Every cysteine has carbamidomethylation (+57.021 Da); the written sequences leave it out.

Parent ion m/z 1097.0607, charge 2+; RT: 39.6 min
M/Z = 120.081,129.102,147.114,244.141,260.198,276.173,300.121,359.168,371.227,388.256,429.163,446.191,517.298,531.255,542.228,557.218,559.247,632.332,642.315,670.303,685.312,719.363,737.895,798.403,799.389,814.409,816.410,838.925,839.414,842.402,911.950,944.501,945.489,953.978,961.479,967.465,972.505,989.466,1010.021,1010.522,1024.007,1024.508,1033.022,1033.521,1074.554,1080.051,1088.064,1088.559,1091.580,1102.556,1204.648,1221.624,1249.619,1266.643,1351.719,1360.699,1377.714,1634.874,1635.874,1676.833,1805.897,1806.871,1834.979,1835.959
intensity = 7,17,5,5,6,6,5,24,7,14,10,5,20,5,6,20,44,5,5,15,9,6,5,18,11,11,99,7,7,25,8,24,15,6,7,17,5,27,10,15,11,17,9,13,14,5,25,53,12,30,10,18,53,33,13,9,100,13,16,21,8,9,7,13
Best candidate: RSDAEPSVFLFKPSDEQLK - very strong, 99%
PTMs: none; Calculated mass: 2192.1113 Da; Error: -2.1 ppm; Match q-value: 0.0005; Order not shown by the fragments: R1-S2, A4-E5, P6-V8
Peak annotations: imm F (120.081), y1-H2O (129.102), y1 (147.114), b2 (244.141), y2 (260.198), int FK (276.173), int PSD (300.121), b3 (359.168), y3-NH3 (371.227), y3 (388.256), int PSDE (429.163), y4 (517.298), a5 (531.255), b5-NH3 (542.228), int PSDEQ (557.218), b5 (559.247), y5 (632.332), int PSDEQL (670.303), y6 (719.363), b13^2 (737.895), y7-H2O (798.403), y7-NH3 (799.389), a8 (814.409), y7 (816.410), b15^2 (838.925), b8 (842.402), y8 (944.501), a9 (961.479), b17^2 (967.465), b9 (989.466), y18-H2O^2 (1010.021), y18-H2O^2 isotope (1010.522), b18^2 (1024.007), b18^2 isotope (1024.508), y9-NH3 (1074.554), parent-H2O^2 (1088.064), parent-NH3^2 (1088.559), y9 (1091.580), b10 (1102.556), y10 (1204.648), a11 (1221.624), b11 (1249.619), y11 (1351.719), b12-NH3 (1360.699), b12 (1377.714), y14 (1634.874), y14 isotope (1635.874), b15 (1676.833), b16 (1805.897), y16 (1834.979)

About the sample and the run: Peptides were generated by digestion with trypsin. For these measurements the instrument was LTQ Orbitrap Elite.